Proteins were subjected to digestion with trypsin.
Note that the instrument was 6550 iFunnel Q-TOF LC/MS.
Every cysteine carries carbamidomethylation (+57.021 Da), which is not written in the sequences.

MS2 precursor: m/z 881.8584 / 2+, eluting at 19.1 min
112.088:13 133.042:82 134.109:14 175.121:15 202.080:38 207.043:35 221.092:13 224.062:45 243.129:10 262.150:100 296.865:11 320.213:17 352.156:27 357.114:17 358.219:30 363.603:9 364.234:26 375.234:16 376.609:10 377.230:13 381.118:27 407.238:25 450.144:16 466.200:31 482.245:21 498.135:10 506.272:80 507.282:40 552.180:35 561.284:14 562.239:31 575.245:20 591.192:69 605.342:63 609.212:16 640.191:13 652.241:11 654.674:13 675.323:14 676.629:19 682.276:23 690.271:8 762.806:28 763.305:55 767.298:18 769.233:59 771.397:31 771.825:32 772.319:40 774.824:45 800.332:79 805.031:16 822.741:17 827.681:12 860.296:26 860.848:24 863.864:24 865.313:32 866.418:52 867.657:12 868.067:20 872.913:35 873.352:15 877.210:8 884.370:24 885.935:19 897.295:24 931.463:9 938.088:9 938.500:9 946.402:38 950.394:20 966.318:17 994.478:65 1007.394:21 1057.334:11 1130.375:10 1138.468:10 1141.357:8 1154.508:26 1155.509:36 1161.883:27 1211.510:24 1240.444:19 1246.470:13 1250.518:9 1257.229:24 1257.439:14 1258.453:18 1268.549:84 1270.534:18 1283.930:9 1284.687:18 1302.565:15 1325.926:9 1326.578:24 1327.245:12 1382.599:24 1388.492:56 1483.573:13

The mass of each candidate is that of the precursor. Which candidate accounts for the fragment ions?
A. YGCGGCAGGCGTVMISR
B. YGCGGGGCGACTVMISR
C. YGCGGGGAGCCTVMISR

B, that is, YGCGGGGCGACTVMISR. Compare the matched b and y ions: 14 for A, 22 for B and 20 for C.

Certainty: 0.99
Fragment matches: 112.088 is imm. R-NH3 | 133.042 is imm. C(cam) | 175.121 is y_1 | 221.092 is b_2 | 262.150 is y_2 | 375.234 is y_3 | 381.118 is b_3 | 506.272 is y_4 | 552.180 is b_6 | 591.192 is b_7-H2O | 605.342 is y_5 | 609.212 is b_7 | 762.806 is y_15-H2O++ | 763.305 is y_15-NH3++ | 769.233 is b_8 | 771.825 is y_15++ | 800.332 is y_16++ | 866.418 is y_7 | 873.352 is parent-NH3++ | 897.295 is b_10 | 994.478 is y_9 | 1057.334 is b_11 | 1154.508 is y_10 | 1155.509 is y_10 13C | 1211.510 is y_11 | 1257.439 is b_13 | 1258.453 is b_13 13C | 1268.549 is y_12 | 1382.599 is y_14 | 1388.492 is b_14 | 1483.573 is b_15-H2O